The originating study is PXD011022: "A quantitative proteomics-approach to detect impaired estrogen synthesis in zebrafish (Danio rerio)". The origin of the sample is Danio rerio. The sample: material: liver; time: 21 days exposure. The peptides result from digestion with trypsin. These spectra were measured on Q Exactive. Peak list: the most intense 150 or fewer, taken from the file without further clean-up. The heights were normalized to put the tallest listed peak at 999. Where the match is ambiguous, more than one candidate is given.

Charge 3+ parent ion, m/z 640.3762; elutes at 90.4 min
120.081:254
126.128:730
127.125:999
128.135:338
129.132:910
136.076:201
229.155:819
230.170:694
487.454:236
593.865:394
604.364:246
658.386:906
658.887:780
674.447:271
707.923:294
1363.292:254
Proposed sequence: (+229.16)-IGLSNK(+229.16)DEVYLPL
ID confidence: 0.90
Chemical formula: C83[13C]8H149N17[15N]2O25; Cleavages seen: 4 of 12; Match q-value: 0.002; Protein match: Uricase (uox, Q6DG85); Protein positions: 267-279; Termini: one end was not made by the enzyme; Stretches of unproven order: I1-D7, Y10-L11, P12-L13
Assignments:
y(2)	229.155
b(7)^2	593.865
b(8)^2	658.386
b(9)^2	707.923
imm(Y)	136.076
cleaved tag	230.170
reporter	126.128
reporter	127.125
reporter	128.135
reporter	129.132
b(8)^2 13C	658.887